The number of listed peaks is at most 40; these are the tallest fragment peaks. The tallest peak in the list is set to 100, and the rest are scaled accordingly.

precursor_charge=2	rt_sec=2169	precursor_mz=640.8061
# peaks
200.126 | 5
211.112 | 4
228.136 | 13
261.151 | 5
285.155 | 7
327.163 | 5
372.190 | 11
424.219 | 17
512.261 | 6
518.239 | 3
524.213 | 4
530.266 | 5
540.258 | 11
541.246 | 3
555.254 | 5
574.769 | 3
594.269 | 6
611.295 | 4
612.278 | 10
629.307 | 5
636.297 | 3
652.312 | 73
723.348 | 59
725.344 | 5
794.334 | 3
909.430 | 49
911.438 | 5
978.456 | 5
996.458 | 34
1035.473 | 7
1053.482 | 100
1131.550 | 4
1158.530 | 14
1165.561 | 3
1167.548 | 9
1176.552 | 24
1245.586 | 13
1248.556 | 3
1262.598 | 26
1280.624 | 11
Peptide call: NLGSWAPMYGGK
Estimated probability: 99%
Other possibilities: none found
Mods: none | Mass error: -3.4 ppm | Share of listed intensity explained: 72% | Bonds covered: 8 of 11 | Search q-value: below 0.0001 | From protein: Hypothetical lipoprotein (Fjoh_1407, A5FK33) | Protein positions: 211-222 | Neutral mass: 1279.598 Da
Fragment ions: 228.136 b2, 261.151 y3, 285.155 b3, 372.190 b4, 424.219 y4, 518.239 y10-H2O²⁺, 540.258 b5-H2O, 541.246 b5-NH3, 555.254 y5, 611.295 b6-H2O, 612.278 b6-NH3, 629.307 b6, 652.312 y6, 723.348 y7, 909.430 y8, 978.456 y9-H2O, 996.458 y9, 1035.473 y10-H2O, 1053.482 y10

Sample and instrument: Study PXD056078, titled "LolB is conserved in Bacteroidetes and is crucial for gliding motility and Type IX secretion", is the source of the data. The sample was sourced from Flavobacterium johnsoniae. Digestion protease: trypsin. Instrument: timsTOF Pro.